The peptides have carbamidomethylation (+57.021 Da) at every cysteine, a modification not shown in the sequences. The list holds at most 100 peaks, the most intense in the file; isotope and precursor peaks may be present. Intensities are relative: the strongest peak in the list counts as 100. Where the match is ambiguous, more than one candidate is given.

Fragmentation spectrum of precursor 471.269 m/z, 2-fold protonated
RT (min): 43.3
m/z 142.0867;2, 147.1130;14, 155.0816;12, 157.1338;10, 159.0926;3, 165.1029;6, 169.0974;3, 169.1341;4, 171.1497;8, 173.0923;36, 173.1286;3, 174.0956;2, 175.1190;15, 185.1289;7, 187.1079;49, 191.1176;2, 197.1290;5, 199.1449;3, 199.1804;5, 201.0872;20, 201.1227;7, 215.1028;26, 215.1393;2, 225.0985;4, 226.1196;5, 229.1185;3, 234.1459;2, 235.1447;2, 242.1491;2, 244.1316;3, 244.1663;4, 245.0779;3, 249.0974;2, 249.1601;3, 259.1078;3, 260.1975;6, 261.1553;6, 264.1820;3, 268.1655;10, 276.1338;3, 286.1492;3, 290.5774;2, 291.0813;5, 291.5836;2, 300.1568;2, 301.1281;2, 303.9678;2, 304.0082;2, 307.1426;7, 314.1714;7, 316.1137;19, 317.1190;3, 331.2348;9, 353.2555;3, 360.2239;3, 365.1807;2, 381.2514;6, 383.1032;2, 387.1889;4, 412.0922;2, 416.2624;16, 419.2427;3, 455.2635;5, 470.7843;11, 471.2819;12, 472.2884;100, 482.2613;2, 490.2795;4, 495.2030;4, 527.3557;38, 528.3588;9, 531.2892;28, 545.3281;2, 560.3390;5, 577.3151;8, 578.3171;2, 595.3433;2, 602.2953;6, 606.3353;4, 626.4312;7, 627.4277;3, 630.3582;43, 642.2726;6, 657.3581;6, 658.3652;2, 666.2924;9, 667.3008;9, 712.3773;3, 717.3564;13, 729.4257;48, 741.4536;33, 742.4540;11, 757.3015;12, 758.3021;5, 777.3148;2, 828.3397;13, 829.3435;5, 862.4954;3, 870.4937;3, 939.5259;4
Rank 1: AEDVPVALK
Confidence: 99%
Also possible: none close
Modifications: none
Formula: C42H72N10O14
Backbone bonds with an ion: 7 of 8
Protein: Protein GOLM2 (GOLM2, A2VE10)
Location: 262-270
Species: Bos taurus
Precursor neutral mass: 940.523 Da
Residues the ladder does not order: P5-V6
Fragment assignments:
147.1130,y1
260.1975,y2
331.2348,y3
527.3557,y5
264.1820,y5 2+
626.4312,y6
741.4536,y7
870.4937,y8
201.0872,b2
316.1137,b3
173.0923,a2
268.1655,int. PVA
381.2514,int. PVAL
174.0956,a2 isotope
317.1190,b3 isotope
528.3588,y5 isotope
742.4540,y7 isotope
Likely also present: IADFGMCK/2 at m/z 471.21, with b2 185.1289, b3 300.1568, y2 307.1426, y4 495.2030, y5 642.2726, y6 757.3015, y7 828.3397

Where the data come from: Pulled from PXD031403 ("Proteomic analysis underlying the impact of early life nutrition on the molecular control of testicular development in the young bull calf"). Organism: Bos taurus. Holstein bull calves were fed a high or moderate plane of nutrition for the first 12 weeks of life. Testes parenchyma proteomes were compared to see how early life nutrition affects testicular development. Sample conditions: material: testes parenchyma. The digest was prepared with trypsin. Tandem mass spectra were obtained on Q Exactive by means of HCD fragmentation.